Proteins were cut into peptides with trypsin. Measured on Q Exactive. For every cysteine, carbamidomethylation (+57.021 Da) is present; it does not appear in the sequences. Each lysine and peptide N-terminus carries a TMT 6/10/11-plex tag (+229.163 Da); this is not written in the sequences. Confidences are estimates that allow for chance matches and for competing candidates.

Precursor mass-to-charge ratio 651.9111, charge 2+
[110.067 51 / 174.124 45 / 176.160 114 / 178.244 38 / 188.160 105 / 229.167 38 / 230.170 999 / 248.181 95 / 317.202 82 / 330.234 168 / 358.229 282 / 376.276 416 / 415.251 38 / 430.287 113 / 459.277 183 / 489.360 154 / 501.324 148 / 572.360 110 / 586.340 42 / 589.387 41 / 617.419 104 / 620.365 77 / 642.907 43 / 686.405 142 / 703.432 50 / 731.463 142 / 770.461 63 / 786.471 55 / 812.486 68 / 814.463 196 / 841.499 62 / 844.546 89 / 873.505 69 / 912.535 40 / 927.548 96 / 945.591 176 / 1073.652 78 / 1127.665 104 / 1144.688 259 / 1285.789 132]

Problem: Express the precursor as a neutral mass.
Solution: Taking the proton mass 1.00728 off the m/z and then multiplying by 2 gives 1301.808 Da.

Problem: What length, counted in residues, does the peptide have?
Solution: The peptide is 7 residues long.

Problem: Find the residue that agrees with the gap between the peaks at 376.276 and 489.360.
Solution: A residue mass of 113.084, that of leucine or isoleucine (L/I), matches the observed gap of 113.084.

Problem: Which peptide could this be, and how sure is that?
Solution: QTLNQLK
Match confidence: 99%

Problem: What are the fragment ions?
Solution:
230.170 tag ion
330.234 a1
358.229 b1
376.276 y1
459.277 b2
489.360 y2
572.360 b3
617.419 y3
642.907 p-H2O(2+)
686.405 b4
731.463 y4
786.471 a5
814.463 b5
844.546 y5
927.548 b6
945.591 y6

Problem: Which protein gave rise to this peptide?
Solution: CCR4-NOT transcription complex subunit 10 (CNOT10, Q9H9A5), residues 85 to 91.

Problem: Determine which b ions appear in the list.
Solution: b1, b2, b3, b4, b5 and b6.

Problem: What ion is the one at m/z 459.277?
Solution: That peak, m/z 459.277, is b2: the first 2 residues (QT), charge 1+.

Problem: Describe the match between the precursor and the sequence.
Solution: Calc. m/z 651.9109, error +0.3 ppm.